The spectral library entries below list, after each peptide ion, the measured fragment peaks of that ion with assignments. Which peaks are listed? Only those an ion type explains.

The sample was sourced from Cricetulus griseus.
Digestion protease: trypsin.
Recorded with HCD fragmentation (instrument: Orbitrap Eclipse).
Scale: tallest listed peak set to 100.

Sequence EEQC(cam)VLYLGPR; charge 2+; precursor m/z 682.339
136.076 19 Imm-Y
175.119 20 y1
241.082 18 b2-18
329.194 51 y3
369.141 32 b3-18
442.278 34 y4
605.342 64 y5
718.426 100 y6
817.495 45 y7
977.525 59 y8
1105.585 21 y9
Conf.: 99%

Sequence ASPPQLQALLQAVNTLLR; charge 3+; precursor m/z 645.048
175.119 40 y1
186.124 53 int VN-28
200.103 16 int QA
214.119 38 int VN
242.150 31 int QL
288.203 15 y2
313.187 28 int LQA
401.288 15 y3
502.335 19 y4
564.315 15 int PPQLQ
616.379 85 y5
635.353 43 int PPQLQA
715.447 64 y6
722.386 17 b7
786.484 100 y7
793.424 29 b8
888.031 20 y16^2+
897.515 27 y8-17
906.505 38 b9
914.543 68 y8
1027.629 22 y9
Conf.: 99%

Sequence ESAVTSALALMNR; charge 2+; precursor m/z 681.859
173.128 8 int VT-28
175.119 13 y1
199.071 10 b2-18
201.123 29 int VT
270.109 21 b3-18
288.119 34 b3
289.162 8 y2
359.193 11 a4
369.178 9 b4-18
387.188 9 b4
420.202 12 y3
470.225 11 b5-18
533.287 18 y4
604.324 29 y5
717.409 32 y6
788.445 23 y7
875.477 46 y8
976.525 100 y9
1075.594 16 y10
Conf.: 99%

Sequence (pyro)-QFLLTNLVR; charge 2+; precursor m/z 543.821
120.081 25 Imm-F
175.119 42 y1
274.188 11 y2
372.193 28 b3
387.273 9 y3
501.315 38 y4
602.364 100 y5
715.448 47 y6
Conf.: 99%